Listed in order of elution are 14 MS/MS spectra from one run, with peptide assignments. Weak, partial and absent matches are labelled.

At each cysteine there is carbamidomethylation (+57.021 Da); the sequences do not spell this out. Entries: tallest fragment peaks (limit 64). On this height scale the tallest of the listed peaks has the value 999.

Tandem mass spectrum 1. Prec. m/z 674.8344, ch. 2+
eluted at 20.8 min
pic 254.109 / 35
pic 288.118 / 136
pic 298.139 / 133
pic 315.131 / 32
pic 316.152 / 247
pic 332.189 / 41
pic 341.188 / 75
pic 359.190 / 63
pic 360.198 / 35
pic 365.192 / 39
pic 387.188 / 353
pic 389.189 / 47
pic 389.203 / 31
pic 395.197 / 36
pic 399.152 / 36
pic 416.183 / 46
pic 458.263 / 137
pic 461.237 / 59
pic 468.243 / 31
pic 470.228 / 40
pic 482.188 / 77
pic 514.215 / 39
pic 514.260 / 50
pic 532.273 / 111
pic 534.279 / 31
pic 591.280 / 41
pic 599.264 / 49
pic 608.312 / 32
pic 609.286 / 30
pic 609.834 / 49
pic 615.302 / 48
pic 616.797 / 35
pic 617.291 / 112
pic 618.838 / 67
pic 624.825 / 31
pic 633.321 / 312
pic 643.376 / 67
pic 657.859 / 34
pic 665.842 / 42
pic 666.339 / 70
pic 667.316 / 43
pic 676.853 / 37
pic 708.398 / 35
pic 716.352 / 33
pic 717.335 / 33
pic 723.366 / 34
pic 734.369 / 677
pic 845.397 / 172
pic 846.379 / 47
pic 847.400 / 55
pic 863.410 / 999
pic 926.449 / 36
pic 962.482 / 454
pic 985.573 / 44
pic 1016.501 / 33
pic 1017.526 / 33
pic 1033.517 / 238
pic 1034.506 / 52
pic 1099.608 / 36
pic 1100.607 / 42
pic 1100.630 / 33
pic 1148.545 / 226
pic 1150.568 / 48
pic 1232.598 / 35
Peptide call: no reliable match
Neutral mass: 1347.654 Da

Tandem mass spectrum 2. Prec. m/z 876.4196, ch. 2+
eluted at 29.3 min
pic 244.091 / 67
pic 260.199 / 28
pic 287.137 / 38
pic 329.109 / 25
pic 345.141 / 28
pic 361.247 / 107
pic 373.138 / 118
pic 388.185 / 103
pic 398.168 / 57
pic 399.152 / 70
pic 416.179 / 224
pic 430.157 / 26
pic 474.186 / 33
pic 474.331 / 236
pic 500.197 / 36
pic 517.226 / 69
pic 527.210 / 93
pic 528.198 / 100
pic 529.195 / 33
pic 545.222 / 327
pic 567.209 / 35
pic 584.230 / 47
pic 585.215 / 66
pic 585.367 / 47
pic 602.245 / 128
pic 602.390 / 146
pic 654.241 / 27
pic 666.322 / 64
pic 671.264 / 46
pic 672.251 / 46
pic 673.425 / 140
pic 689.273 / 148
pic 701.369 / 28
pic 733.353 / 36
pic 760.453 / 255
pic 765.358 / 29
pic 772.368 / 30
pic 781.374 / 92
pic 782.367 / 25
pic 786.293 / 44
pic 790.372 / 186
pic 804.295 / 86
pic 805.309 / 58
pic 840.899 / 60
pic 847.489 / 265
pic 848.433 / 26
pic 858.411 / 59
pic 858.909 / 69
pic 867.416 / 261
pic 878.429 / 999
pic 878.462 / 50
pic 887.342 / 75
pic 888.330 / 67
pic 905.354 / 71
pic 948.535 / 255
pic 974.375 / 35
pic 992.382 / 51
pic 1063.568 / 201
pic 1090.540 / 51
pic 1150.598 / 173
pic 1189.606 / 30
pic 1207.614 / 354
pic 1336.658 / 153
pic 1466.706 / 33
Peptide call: unassigned
Neutral mass: 1750.825 Da

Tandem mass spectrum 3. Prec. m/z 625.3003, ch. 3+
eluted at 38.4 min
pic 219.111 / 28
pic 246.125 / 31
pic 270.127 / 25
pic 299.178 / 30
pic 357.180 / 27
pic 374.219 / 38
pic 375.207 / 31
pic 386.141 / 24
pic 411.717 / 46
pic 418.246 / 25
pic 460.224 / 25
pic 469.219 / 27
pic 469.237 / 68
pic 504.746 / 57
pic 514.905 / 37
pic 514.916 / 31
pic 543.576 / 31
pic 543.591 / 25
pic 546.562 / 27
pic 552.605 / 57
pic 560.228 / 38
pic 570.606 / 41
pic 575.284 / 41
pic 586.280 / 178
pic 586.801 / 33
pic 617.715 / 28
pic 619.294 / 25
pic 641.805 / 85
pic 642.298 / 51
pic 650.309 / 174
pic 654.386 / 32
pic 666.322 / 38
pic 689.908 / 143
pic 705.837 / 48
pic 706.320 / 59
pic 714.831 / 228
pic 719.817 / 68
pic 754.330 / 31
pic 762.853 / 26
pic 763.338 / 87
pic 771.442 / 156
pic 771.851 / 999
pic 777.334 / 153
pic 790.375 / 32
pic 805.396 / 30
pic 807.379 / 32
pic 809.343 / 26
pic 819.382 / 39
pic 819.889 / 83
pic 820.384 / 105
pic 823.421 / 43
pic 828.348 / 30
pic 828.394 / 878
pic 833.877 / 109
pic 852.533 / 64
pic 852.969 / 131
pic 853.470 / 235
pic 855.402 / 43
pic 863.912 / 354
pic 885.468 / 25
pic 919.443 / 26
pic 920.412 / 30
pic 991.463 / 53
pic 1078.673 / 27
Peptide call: unknown
Neutral mass: 1872.879 Da

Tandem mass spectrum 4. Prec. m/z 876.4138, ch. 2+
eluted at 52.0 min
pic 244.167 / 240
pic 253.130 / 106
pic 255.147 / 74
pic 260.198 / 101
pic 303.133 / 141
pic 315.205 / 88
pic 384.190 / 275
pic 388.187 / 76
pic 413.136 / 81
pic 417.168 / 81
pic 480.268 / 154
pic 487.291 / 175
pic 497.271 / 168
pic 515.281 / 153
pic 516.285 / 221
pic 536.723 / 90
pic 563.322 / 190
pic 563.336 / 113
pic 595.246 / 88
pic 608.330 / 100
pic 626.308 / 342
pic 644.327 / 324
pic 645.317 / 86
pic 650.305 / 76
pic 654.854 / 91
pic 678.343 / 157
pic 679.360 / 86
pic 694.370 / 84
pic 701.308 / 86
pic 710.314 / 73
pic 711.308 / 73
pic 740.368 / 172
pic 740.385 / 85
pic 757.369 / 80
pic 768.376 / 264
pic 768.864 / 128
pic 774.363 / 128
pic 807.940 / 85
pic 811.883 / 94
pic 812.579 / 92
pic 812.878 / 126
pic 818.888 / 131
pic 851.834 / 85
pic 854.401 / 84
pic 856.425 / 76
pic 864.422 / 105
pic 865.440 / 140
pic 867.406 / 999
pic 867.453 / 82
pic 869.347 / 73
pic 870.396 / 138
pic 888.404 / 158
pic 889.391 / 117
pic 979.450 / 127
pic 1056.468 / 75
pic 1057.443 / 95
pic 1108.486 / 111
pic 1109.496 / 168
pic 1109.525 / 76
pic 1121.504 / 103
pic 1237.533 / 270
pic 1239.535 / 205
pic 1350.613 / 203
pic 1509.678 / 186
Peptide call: ESGKLEEDWDFTAPK
ID confidence: 0.99
Bond coverage: 11 of 14; Neutral mass: 1750.813 Da; Stretches of unproven order: G3-K4, F11-T12, P14-K15
Annotated peaks: {"y2": 244.167, "y3": 315.205, "y5": 563.322, "y6": 678.343, "y7": 864.422, "y8": 979.450, "y9": 1108.486, "y10": 1237.533, "y11": 1350.613, "y13²⁺": 768.376, "y14²⁺": 811.883, "b5": 515.281, "b6": 644.327, "b8": 888.404, "b10²⁺": 595.246, "b4-H2O": 384.190, "b5-H2O": 497.271, "b6-H2O": 626.308, "b8-H2O": 870.396, "b9-H2O": 1056.468, "b9-NH3": 1057.443, "b12-H2O²⁺": 710.314, "precursor-H2O²⁺": 867.406}

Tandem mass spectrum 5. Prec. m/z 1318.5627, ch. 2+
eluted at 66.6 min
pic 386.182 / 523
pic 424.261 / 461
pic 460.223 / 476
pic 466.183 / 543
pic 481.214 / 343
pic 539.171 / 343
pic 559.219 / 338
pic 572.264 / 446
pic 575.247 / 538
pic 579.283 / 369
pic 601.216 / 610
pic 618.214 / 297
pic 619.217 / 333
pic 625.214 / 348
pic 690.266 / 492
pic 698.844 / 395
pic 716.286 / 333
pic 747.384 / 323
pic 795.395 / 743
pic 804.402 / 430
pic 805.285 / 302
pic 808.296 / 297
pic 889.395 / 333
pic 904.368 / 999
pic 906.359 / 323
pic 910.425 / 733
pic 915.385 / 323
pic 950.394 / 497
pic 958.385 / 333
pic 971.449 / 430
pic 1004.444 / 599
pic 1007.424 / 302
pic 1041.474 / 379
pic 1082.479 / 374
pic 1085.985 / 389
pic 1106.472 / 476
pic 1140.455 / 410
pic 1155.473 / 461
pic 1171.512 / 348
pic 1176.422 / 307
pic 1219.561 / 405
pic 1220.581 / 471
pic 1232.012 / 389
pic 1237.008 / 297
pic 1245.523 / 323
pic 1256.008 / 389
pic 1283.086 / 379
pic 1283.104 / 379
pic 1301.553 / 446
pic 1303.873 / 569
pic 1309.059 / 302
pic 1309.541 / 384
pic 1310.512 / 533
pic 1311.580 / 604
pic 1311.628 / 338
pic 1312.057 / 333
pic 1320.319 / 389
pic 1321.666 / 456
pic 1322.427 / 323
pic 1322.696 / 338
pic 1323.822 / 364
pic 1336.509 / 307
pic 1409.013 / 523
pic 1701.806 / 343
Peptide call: YMNGHSDVVMGCLMMN(deam)NEELYK
ID confidence: 0.35
Neutral mass: 2635.111 Da
Annotated peaks: {"y6": 795.395, "y7": 910.425, "y8": 1041.474, "y18²⁺": 1085.985, "y20²⁺": 1171.512, "y21²⁺": 1237.008, "b4": 466.183, "b6": 690.266, "b7": 805.285, "b8": 904.368, "b21²⁺": 1245.523, "y9-NH3": 1155.473, "precursor-H2O²⁺": 1309.541}

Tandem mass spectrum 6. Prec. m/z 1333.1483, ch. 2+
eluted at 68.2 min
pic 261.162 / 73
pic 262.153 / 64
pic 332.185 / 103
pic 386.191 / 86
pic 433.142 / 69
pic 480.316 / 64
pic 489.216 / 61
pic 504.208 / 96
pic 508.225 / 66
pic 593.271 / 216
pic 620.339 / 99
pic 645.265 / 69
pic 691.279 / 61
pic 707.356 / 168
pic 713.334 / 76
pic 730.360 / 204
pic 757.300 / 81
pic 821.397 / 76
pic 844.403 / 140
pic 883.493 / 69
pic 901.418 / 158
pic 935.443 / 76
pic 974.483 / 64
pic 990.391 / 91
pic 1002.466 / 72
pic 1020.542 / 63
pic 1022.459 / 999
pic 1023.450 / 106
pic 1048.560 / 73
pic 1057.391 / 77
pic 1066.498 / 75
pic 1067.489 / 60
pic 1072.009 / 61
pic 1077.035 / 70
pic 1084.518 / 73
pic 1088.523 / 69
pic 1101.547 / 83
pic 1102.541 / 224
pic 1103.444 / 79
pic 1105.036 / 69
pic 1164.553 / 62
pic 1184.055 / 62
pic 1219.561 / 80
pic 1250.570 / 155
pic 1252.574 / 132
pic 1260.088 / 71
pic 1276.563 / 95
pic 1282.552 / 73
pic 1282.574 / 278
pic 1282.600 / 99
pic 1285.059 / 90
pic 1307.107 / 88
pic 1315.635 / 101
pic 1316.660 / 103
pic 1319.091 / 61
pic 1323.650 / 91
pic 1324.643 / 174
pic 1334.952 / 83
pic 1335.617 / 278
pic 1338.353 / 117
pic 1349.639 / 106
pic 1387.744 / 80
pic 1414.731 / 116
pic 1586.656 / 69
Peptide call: LVACGSQN(deam)GTLTLVEVSDNLCTQGK
ID confidence: 0.70
Lower-ranked matches: LVACGSQNGTLTLVEVSDNLCTQGK at M+1 (confidence 0.10); LVACGSQ(deam)NGTLTLVEVSDNLCTQGK (confidence 0.05)
Neutral mass: 2664.282 Da
Annotated peaks (first sequence): {"y5": 593.271, "y9": 1022.459, "y11": 1250.570, "y12": 1349.639, "b13": 1316.660, "b11-H2O": 1084.518, "precursor-NH3²⁺": 1324.643, "internal NLCT": 489.216}

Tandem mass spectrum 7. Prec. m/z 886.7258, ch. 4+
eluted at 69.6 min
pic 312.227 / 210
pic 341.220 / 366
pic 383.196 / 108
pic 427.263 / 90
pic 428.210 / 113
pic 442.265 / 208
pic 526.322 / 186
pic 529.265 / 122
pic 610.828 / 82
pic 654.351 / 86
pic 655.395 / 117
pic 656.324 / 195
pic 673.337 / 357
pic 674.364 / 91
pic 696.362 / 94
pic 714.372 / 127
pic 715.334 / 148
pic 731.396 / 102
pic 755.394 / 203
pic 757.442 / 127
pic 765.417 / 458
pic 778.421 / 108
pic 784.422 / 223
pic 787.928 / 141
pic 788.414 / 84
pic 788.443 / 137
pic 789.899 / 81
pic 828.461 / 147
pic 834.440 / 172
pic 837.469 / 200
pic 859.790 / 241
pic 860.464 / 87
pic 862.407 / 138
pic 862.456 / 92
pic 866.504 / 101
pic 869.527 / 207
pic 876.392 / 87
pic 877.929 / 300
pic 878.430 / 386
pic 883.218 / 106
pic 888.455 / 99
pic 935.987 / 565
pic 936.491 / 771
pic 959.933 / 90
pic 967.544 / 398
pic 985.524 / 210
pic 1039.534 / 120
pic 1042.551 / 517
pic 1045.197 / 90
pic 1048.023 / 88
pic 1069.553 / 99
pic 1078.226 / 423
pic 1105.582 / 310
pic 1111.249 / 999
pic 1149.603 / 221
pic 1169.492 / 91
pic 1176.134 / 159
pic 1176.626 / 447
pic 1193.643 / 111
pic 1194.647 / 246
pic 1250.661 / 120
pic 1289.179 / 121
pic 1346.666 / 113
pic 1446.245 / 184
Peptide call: no reliable match
Neutral mass: 3542.874 Da

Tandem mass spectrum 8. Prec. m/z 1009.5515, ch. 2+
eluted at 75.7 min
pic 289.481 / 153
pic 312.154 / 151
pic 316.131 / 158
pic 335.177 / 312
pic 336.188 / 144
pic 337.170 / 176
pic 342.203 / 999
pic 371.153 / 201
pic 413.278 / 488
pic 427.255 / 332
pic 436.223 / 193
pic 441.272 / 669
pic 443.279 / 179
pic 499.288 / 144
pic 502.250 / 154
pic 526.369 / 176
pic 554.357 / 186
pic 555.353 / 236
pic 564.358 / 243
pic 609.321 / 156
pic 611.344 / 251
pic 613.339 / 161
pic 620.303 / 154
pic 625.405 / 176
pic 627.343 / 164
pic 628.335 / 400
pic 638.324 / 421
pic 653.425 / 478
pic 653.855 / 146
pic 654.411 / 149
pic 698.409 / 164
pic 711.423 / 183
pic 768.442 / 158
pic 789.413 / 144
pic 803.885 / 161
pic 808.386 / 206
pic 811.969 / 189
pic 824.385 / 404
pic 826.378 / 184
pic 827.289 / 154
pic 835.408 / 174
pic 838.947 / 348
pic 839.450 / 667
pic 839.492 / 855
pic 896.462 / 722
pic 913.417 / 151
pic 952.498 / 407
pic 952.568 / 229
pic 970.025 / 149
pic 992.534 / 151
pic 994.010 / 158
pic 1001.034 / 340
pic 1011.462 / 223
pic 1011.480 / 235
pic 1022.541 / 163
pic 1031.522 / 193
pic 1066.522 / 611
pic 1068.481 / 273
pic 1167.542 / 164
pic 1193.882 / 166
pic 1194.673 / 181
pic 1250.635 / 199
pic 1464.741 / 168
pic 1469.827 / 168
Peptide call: no peptide assigned
Neutral mass: 2017.088 Da

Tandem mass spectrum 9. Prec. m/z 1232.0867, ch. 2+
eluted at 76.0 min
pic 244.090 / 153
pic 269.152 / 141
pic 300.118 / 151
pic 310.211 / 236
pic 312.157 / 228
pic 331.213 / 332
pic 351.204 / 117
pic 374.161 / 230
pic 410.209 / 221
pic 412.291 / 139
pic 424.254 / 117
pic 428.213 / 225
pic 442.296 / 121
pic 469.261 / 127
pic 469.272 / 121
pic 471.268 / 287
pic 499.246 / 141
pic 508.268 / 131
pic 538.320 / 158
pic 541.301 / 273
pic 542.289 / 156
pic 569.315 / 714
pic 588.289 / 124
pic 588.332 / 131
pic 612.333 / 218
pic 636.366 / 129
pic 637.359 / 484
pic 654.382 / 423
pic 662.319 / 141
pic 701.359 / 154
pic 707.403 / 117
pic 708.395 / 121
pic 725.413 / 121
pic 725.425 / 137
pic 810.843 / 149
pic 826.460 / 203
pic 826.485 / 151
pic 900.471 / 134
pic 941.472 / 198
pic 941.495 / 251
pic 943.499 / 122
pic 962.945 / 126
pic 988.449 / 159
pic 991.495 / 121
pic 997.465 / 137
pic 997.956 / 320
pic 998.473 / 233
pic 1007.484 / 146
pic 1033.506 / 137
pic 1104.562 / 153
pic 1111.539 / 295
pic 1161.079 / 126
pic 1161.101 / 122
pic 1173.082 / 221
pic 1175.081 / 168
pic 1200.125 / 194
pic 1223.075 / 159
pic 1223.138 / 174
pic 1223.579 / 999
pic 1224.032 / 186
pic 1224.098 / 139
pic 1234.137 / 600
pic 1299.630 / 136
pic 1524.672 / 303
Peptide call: unidentified
Neutral mass: 2462.159 Da

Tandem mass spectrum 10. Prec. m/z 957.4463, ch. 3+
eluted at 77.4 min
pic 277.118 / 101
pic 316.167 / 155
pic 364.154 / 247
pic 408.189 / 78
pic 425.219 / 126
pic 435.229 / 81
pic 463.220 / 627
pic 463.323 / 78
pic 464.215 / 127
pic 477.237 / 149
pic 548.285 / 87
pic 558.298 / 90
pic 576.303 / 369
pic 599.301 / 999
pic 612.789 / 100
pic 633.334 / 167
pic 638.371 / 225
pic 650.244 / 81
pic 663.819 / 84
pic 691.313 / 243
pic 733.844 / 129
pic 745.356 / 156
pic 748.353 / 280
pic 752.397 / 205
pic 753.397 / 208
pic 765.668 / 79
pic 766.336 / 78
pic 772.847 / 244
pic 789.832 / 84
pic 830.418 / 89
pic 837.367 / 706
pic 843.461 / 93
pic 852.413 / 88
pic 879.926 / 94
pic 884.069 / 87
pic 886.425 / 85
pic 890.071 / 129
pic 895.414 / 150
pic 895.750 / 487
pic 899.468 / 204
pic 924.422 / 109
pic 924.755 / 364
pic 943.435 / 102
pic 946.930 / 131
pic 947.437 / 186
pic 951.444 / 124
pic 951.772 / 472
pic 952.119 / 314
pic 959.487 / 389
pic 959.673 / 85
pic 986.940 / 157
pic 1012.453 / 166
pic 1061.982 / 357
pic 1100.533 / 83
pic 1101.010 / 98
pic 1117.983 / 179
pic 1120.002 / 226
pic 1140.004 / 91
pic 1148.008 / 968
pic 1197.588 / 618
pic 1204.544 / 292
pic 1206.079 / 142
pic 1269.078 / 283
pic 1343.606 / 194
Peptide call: VSFEIGDIMHHEFEPNSFDVIYSR at M+2
ID confidence: 0.90
Bond coverage: 10 of 23; Neutral mass: 2869.317 Da (M+2 peak); Stretches of unproven order: V1-E4, I8-F13, N16-S17, D19-I21, Y22-R24
Annotated peaks: {"y3": 425.219, "y6": 752.397, "y7": 899.468, "y9": 1100.533, "y10": 1197.588, "y10²⁺": 599.301, "y11²⁺": 663.819, "b4": 463.220, "b5": 576.303, "b6": 633.334, "b7": 748.353, "y3-NH3": 408.189, "b3-H2O": 316.167, "b5-H2O": 558.298, "a4": 435.229, "internal SFE": 364.154, "internal SFEI": 477.237, "y6 isotope": 753.397}

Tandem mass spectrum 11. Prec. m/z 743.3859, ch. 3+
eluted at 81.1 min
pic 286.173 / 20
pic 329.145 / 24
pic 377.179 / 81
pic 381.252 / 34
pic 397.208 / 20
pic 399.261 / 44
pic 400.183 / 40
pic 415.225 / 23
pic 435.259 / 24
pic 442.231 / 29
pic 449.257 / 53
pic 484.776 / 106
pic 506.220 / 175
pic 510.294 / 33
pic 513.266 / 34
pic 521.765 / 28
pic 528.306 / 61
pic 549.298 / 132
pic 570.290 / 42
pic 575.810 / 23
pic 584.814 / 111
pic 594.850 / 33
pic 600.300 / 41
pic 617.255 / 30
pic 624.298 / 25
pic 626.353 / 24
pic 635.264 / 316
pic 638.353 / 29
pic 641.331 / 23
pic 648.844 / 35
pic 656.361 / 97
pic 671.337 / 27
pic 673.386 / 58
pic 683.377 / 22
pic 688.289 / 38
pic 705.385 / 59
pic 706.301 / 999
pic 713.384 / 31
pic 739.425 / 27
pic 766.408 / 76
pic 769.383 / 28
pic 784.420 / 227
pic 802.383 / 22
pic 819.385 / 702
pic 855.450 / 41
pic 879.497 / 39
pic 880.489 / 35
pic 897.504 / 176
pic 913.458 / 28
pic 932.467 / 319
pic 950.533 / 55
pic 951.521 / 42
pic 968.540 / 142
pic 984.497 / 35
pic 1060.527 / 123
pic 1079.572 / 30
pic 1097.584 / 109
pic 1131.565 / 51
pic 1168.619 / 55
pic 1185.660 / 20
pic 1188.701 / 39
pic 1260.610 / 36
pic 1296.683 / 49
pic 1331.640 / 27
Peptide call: unassigned
Neutral mass: 2227.136 Da

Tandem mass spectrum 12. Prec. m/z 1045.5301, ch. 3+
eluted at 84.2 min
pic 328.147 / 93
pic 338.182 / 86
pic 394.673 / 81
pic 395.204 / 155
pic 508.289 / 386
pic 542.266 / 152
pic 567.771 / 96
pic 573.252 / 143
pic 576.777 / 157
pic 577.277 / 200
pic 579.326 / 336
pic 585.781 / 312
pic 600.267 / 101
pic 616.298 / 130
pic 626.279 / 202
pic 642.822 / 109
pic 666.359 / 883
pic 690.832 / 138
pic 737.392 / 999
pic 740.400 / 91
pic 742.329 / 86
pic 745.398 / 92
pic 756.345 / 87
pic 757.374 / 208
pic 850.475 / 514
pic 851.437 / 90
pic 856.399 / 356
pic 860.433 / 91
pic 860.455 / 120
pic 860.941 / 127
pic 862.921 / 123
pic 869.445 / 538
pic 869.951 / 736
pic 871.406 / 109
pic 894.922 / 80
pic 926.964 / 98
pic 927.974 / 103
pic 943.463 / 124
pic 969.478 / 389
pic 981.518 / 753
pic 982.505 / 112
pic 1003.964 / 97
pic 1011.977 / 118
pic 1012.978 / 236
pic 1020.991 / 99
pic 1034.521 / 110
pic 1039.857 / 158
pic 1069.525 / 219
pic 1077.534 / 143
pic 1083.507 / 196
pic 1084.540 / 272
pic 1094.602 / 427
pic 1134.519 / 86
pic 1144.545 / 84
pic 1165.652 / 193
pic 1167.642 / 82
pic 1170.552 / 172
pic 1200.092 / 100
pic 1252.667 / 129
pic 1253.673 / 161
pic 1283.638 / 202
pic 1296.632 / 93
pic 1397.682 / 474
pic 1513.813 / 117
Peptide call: FIEHQIDVNALN(deam)PETGTSALMLAASLGYR at M+2
ID confidence: 0.75
Lower-ranked matches: FIEHQIDVN(deam)ALNPETGTSALMLAASLGYR at M+2 (confidence 0.10)
Neutral mass: 3133.568 Da (M+2 peak)
Annotated peaks (first sequence): {"y2": 338.182, "y3": 395.204, "y4": 508.289, "y6": 666.359, "y7": 737.392, "y8": 850.475, "y9": 981.518, "y10": 1094.602, "y11": 1165.652, "y12": 1252.667, "y17²⁺": 869.445, "y18²⁺": 926.964, "b8": 982.505, "y17-H2O²⁺": 860.433, "y17-NH3²⁺": 860.941, "internal PETGTS": 573.252, "y17²⁺ isotope": 869.951, "y12 isotope": 1253.673}

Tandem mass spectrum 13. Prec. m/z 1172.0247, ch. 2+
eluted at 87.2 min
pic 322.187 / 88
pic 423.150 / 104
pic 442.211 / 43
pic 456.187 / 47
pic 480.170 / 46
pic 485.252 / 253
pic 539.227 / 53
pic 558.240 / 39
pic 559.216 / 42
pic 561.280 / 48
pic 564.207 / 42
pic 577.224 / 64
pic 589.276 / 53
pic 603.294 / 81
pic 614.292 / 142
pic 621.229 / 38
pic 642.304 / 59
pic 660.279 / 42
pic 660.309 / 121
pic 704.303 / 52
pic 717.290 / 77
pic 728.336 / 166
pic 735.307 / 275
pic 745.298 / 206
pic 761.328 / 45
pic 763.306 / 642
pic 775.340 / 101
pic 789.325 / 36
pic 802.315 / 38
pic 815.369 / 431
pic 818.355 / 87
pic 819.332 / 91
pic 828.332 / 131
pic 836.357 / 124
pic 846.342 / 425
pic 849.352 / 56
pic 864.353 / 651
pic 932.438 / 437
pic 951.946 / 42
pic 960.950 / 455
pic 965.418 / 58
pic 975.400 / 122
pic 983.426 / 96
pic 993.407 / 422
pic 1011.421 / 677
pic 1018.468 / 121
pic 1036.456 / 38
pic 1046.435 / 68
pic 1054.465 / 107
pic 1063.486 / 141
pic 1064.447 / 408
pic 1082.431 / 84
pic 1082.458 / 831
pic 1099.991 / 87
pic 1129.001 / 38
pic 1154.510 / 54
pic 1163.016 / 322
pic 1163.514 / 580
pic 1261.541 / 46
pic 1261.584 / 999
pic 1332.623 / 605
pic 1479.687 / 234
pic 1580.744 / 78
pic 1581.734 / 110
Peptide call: no peptide assigned
Neutral mass: 2342.035 Da

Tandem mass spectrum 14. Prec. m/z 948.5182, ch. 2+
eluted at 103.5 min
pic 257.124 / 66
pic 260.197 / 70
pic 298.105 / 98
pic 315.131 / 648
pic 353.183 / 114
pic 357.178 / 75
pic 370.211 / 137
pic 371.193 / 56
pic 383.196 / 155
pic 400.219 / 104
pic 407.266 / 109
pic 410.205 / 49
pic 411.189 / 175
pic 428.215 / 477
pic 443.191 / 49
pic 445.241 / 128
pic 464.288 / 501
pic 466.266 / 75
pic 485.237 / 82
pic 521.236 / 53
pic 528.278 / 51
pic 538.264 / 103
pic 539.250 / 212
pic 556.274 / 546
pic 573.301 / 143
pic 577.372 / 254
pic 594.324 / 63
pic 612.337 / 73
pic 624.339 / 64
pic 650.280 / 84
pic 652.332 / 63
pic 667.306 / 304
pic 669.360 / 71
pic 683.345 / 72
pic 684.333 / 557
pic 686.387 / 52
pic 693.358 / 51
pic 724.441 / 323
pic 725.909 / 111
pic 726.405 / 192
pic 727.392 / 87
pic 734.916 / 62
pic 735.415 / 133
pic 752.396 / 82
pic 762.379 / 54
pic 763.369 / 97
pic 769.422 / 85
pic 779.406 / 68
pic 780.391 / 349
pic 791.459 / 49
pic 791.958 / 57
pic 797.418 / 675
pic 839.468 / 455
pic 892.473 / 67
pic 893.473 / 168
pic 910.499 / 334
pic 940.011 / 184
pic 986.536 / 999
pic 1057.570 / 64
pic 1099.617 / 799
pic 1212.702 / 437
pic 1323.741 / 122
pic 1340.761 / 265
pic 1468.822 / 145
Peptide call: none found
Neutral mass: 1895.022 Da

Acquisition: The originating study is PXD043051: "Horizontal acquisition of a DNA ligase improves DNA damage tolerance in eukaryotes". Organism(s): Adineta vaga. Sample details: material: whole animal soluble protein extract. The sample was digested using trypsin. These spectra were measured on timsTOF Pro.